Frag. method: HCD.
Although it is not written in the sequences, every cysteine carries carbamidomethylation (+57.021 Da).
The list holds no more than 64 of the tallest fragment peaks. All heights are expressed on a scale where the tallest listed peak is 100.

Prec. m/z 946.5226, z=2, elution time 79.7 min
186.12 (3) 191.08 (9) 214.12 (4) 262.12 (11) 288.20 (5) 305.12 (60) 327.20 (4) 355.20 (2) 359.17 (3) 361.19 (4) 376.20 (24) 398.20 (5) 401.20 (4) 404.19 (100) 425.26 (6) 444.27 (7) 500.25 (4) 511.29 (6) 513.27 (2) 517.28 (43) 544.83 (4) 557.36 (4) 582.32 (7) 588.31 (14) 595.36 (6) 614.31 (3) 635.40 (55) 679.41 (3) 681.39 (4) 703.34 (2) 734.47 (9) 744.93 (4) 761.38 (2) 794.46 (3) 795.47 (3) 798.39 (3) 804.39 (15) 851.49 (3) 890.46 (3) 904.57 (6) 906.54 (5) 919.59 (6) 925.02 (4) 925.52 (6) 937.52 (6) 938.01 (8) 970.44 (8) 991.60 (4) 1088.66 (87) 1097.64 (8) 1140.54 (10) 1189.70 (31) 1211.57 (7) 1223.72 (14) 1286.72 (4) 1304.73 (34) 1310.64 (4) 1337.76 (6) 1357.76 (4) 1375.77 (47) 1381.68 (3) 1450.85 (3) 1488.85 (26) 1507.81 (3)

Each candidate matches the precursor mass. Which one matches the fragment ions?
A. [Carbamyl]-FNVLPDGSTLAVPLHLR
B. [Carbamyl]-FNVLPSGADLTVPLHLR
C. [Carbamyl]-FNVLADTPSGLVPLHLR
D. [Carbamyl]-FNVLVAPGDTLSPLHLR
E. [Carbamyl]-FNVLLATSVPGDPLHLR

Candidate C. The counts of b and y ions that match are 13 for A, 13 for B, 23 for C, 12 for D and 12 for E.

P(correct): 0.99
Peak annotations: 186.12 [int. NV-CO] | 191.08 [b1] | 214.12 [int. NV] | 288.20 [y2] | 305.12 [b2] | 327.20 [int. NVL] | 355.20 [int. PSGL] | 376.20 [a3] | 401.20 [int. LADT] | 404.19 [b3] | 425.26 [y3] | 444.27 [y8-NH3++] | 500.25 [b4-NH3] | 517.28 [b4] | 544.83 [y10++] | 588.31 [b5] | 595.36 [y11++] | 635.40 [y5] | 703.34 [b6] | 734.47 [y6] | 744.93 [y14++] | 794.46 [y15++] | 804.39 [b7] | 851.49 [y16++] | 904.57 [y8] | 937.52 [precursor-H2O++] | 938.01 [precursor-NH3++] | 991.60 [y9] | 1088.66 [y10] | 1189.70 [y11] | 1286.72 [y12-H2O] | 1304.73 [y12] | 1357.76 [y13-H2O] | 1375.77 [y13] | 1488.85 [y14]